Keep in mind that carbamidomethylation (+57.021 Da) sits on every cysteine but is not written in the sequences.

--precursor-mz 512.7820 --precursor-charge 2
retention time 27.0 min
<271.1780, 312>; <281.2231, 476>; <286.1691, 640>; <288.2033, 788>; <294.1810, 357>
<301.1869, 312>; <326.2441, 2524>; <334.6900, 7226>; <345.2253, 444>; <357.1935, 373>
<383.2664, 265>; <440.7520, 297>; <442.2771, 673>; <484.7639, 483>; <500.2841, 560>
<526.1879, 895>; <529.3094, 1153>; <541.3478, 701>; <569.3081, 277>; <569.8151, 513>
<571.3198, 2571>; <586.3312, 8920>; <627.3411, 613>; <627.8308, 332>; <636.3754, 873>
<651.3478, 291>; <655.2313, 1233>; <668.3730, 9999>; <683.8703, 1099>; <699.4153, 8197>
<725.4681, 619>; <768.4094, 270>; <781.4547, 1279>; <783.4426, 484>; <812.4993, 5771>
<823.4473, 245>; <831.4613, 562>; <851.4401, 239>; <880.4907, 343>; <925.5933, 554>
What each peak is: [(288.2033, "y2"), (345.2253, "y3"), (571.3198, "y5"), (668.3730, "y6"), (334.6900, "y6^2"), (781.4547, "y7"), (357.1935, "b3"), (271.1780, "y2-17"), (651.3478, "y6-17")]
Putative peptide: GWLPPEGLR
Probability: 0.99
Chemical formula: C48H73N13O12
Calculated monoisotopic mass: 1023.5502 Da
Taxon: Myxococcus xanthus
Neutral mass: 1023.549 Da
Likely also present: VLILGSGPIR [z=2] - b3 326.2441, y4 442.2771, y5 529.3094, y6 586.3312, y7 699.4153, y8 812.4993

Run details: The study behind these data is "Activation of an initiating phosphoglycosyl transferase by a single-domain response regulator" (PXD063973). The sample was prepared from Myxococcus xanthus DK 1622. Sample details: strain: DK1622 background; material: cells. Proteins were digested with trypsin. The peptide ions were fragmented by HCD; the mass spectrometer was Orbitrap Exploris 480.